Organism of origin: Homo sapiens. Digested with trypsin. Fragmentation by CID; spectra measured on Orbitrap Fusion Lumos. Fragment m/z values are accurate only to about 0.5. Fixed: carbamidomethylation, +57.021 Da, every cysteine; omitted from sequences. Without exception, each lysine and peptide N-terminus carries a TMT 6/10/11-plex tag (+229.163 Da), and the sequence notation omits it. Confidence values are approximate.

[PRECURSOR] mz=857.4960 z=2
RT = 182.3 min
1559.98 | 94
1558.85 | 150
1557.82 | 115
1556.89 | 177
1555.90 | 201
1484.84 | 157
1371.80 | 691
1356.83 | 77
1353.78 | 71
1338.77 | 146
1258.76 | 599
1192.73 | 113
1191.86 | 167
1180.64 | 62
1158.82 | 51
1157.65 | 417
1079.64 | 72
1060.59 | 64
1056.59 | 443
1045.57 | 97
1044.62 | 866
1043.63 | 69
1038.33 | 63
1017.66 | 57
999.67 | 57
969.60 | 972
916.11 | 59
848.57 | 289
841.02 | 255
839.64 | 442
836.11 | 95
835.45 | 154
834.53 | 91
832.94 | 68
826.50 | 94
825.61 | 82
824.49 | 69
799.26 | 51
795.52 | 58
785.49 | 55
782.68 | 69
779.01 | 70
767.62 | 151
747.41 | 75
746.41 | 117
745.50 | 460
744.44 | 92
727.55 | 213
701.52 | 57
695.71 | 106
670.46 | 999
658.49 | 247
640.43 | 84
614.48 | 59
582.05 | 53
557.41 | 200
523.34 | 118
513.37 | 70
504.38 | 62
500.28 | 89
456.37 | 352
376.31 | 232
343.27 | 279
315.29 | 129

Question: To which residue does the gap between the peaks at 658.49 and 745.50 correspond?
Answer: The spacing of 87.01 matches serine (S), whose residue mass is 87.03.

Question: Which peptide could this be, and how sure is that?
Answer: ILTTSPSDFFK
Reliability: 0.99
Competing matches: n/a

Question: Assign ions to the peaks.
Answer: 376.31 (y1); 523.34 (y2); 670.46 (y3); 785.49 (y4); 969.60 (y6); 1056.59 (y7); 1157.65 (y8); 1258.76 (y9); 1371.80 (y10); 343.27 (b1); 456.37 (b2); 557.41 (b3); 658.49 (b4); 745.50 (b5); 1044.62 (b8); 1338.77 (b10); 1353.78 (y10-18); 640.43 (b4-18); 727.55 (b5-18); 824.49 (b6-18); 315.29 (a1); 848.57 (parent-18^2+); 746.41 (b5 iso1); 1045.57 (b8 iso1); 1158.82 (y8 iso1)